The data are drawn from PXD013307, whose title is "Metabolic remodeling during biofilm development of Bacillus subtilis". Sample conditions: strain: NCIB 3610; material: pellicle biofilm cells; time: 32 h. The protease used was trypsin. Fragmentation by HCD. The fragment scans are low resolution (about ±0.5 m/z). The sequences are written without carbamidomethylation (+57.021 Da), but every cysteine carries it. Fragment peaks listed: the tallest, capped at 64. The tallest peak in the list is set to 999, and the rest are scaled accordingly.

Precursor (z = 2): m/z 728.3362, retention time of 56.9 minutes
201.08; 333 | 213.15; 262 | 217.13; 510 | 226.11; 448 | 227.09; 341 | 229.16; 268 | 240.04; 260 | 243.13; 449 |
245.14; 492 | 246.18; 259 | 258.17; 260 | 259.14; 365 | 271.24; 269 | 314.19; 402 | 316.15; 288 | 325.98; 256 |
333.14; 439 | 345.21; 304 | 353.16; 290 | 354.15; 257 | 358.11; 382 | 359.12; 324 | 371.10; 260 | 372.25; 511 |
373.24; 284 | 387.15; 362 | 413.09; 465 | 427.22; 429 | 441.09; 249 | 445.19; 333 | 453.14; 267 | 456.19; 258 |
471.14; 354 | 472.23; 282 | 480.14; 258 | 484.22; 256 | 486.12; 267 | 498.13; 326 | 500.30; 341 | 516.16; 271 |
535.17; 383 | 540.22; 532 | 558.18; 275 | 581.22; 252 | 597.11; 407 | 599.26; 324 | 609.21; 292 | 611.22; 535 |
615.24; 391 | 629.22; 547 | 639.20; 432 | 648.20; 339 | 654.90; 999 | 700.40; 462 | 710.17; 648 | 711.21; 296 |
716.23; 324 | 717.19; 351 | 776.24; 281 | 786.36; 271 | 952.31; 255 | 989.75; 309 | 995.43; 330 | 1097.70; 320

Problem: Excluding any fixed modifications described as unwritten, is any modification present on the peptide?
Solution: No, none.

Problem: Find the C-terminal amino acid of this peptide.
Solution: Lysine, symbol K.

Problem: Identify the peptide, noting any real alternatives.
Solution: FPGAMDIDEFWK
Probability correct: 0.99

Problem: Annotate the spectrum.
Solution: 217.13 a_2+; 245.14 b_2+; 316.15 y_2-NH3+; 333.14 y_2+; 480.14 y_3+; 486.12 b_5-H2O+; 609.21 y_4+; 654.90 y_11++; 952.31 y_7+

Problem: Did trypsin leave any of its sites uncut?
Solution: No missed sites.

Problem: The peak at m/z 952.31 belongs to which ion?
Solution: m/z 952.31, ion y_7+, the last 7 residues (DIDEFWK), charge 1+.

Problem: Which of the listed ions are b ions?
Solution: b2.